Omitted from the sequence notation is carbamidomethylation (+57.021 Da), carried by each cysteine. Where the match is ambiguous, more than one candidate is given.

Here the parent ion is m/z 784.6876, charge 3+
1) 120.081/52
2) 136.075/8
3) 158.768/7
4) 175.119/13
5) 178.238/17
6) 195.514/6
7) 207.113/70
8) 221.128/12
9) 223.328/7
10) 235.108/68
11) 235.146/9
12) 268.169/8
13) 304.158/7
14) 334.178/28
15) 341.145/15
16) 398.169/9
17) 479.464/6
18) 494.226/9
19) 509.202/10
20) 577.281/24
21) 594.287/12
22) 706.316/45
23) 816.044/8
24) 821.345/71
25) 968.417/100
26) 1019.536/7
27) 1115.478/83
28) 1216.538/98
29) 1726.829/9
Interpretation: SFVYEPDQGLTFFDECIER
Confidence: 99%
Other possibilities: none in contention
Modified residues: only the fixed ones; Molecular formula: C106H150N24O35S; Monoisotopic mass: 2351.0416 Da; Error: -0.3 ppm; Bonds covered: 10 of 18; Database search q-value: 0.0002; Neutral mass: 2351.041 Da; Order not shown by the fragments: S1-F2, Y4-L10, C16-I17
Interpreted peaks: 175.119: y1, 304.158: y2, 577.281: y4, 706.316: y5, 821.345: y6, 968.417: y7, 1115.478: y8, 1216.538: y9, 235.108: b2, 334.178: b3, 207.113: a2, 341.145: int. PDQ, 398.169: int. PDQG, 120.081: Imm-F, 136.075: Imm-Y

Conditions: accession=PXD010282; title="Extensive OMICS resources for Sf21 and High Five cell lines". Species listed for the study: Spodoptera frugiperda and Trichoplusia ni. Digested with trypsin. These are deconvoluted peaks, so an ion of higher charge, the precursor included, can appear at its 1+ m/z.